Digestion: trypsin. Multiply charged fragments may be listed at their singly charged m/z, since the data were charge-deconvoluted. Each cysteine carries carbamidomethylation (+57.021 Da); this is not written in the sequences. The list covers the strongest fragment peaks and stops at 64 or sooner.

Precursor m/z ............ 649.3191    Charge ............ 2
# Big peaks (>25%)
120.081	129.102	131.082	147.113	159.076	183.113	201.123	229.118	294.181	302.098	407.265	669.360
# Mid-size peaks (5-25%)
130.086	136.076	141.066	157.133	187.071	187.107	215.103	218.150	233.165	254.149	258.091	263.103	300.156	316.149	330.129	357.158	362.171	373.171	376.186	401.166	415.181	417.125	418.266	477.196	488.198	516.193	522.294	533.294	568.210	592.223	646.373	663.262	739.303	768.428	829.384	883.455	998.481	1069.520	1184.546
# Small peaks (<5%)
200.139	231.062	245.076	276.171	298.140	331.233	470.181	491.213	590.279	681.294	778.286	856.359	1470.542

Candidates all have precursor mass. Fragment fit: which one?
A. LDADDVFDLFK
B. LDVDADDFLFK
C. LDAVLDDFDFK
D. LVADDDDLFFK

(A)
Per candidate, the matched b and y ions number 13 for A, 7 for B, 7 for C and 4 for D.

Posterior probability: 99%
Assigned peaks: {"immonium F": 120.08, "y1-H2O": 129.10, "y1-NH3": 130.09, "y1": 147.11, "int DA-CO": 159.08, "int DA": 187.07, "int DV-CO": 187.11, "a2": 201.12, "int DV": 215.10, "b2": 229.12, "int DD": 231.06, "int FD": 263.10, "y2-H2O": 276.17, "y2": 294.18, "b3": 300.16, "int DAD": 302.10, "int DDV": 330.13, "int DVF": 362.17, "int FDL": 376.19, "int ADDV": 401.17, "y3": 407.27, "b4": 415.18, "int DADD": 417.13, "int DDVF": 477.20, "y4": 522.29, "y5": 669.36, "y6": 768.43, "y7": 883.46, "y8": 998.48, "y9": 1069.52, "y10": 1184.55}